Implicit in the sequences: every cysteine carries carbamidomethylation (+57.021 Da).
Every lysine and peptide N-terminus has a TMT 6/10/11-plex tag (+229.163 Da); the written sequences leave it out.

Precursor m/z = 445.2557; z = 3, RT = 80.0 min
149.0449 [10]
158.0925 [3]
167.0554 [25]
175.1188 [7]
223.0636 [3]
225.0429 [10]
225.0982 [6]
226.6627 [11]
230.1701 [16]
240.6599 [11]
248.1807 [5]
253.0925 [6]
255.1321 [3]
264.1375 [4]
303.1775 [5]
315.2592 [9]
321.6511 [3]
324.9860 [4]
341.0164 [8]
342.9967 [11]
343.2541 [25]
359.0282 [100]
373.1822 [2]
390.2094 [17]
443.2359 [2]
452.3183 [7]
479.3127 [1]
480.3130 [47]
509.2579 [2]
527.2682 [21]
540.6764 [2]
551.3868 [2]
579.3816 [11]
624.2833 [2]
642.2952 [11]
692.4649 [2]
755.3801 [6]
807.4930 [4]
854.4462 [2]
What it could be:
1. IHVIDHSGAR | 99%
Formula: C55[13C]4H97N18[15N]O16 | Monoisotopic mass: 1332.7465 Da | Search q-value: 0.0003 | Measured neutral mass: 1332.745 Da | Order not fixed by the main ion series: G8-A9
Assignments: [(158.0925, "y1-NH3"), (175.1188, "y1"), (225.0982, "internal-HS"), (230.1701, "cleaved tag"), (240.6599, "b2++"), (253.0925, "internal-DH"), (255.1321, "y5-H2O++"), (264.1375, "y5++"), (303.1775, "y3"), (315.2592, "a1"), (321.6511, "y6++"), (343.2541, "b1"), (373.1822, "y4-NH3"), (390.2094, "y4"), (452.3183, "a2"), (480.3130, "b2"), (509.2579, "y5-H2O"), (527.2682, "y5"), (551.3868, "a3"), (579.3816, "b3"), (624.2833, "y6-H2O"), (642.2952, "y6"), (692.4649, "b4"), (755.3801, "y7"), (807.4930, "b5"), (854.4462, "y8")]

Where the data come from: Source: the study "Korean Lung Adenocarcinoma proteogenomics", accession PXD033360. The sample was sourced from Homo sapiens. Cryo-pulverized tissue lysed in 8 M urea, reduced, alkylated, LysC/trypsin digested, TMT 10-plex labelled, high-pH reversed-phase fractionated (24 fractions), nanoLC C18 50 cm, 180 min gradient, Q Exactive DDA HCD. The sample: material: lung tissue; clinical group: never-smoker lung adenocarcinoma without EGFR or ALK alteration; extract: tryptic peptides, high-pH reversed-phase fraction, global proteome; fraction: 23. Digestion was done with trypsin. Note that the data were acquired on Q Exactive with HCD fragmentation.